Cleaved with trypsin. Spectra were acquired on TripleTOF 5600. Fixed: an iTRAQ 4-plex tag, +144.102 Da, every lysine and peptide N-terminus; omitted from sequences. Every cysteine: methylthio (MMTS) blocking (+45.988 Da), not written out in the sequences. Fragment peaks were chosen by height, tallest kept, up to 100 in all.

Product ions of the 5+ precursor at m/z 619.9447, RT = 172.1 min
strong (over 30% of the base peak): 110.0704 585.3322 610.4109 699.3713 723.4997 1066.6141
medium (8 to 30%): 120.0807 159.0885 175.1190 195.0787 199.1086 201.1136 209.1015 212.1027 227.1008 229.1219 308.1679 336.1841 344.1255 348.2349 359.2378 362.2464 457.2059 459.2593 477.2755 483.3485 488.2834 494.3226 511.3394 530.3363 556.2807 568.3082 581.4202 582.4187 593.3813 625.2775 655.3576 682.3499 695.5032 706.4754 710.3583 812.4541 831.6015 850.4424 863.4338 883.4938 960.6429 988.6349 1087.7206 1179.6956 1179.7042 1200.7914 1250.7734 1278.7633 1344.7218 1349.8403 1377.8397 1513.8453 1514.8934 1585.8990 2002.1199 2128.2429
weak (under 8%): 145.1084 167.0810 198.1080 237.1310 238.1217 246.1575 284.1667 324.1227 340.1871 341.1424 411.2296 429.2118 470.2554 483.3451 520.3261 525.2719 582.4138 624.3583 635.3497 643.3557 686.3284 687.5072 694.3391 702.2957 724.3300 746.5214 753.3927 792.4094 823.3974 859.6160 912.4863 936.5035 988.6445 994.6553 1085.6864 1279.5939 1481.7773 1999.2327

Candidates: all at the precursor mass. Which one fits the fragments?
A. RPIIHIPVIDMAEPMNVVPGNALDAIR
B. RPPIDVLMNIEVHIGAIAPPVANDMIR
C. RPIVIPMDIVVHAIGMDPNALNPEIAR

C

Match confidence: confident
Annotation: 175.1190 is y1 | 246.1575 is y2 | 359.2378 is y3 | 488.2834 is y4 | 585.3322 is y5 | 699.3713 is y6 | 812.4541 is y7 | 883.4938 is y8 | 511.3394 is b3 | 610.4109 is b4 | 723.4997 is b5 | 362.2464 is b5^2+ | 1066.6141 is b8 | 1179.7042 is b9 | 1278.7633 is b10 | 1377.8397 is b11 | 1514.8934 is b12 | 1585.8990 is b13 | 2002.1199 is b17 | 568.3082 is y5-NH3 | 284.1667 is y5-H2O^2+ | 682.3499 is y6-NH3 | 494.3226 is b3-NH3 | 593.3813 is b4-NH3 | 706.4754 is b5-NH3 | 483.3485 is a3 | 582.4187 is a4 | 695.5032 is a5 | 1250.7734 is a10 | 1349.8403 is a11 | 199.1086 is internal PE-CO | 209.1015 is internal HA | 212.1027 is internal PN | 227.1008 is internal PE | 237.1310 is internal VH | 308.1679 is internal VHA | 340.1871 is internal PEI | 341.1424 is internal NPE | 344.1255 is internal PMD | 457.2059 is internal IPMD | 556.2807 is internal PMDIV | 110.0704 is imm. H | 145.1084 is intact tag